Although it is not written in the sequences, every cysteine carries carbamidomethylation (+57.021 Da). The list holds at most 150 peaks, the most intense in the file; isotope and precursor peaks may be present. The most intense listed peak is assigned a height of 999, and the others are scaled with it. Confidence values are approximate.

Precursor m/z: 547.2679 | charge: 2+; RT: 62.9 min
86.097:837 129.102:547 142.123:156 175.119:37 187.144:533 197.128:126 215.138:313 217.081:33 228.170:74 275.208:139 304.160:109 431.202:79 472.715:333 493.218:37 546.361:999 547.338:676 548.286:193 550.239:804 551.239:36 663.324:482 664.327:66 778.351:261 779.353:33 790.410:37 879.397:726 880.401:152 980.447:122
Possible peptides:
  LTTDLGCSAR [high]
Modified residues: only the fixed ones
Formula: C43H76N14O17S
Matched intensity: 59%
Source protein: ATP-dependent RNA helicase DeaD (deaD, Q88LR1)
Precursor neutral mass: 1092.521 Da
Stretches of unproven order: C7-A9
Annotated peaks: imm. L/I = 86.097, y5 = 550.239, y8 = 879.397, a2 = 187.144, y6 = 663.324, b2 = 215.138, y7 = 778.351, y8+i = 880.401, b2-H2O = 197.128, y9 = 980.447, y8-H2O^2 = 431.202, y6+i = 664.327, y4 = 493.218, y1 = 175.119, y5+i = 551.239, y7+i = 779.353, int. TD = 217.081

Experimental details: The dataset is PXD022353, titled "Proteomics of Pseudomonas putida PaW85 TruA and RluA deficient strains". The biological source of the sample is Pseudomonas putida KT2440. Sample conditions: strain: PaW85 (KT2440 isogenic); material: whole cells; genotype: wild type; medium: M9 glucose + casamino acids; time: mid-log phase. Protease for the digest: trypsin. Spectra from LTQ Orbitrap XL.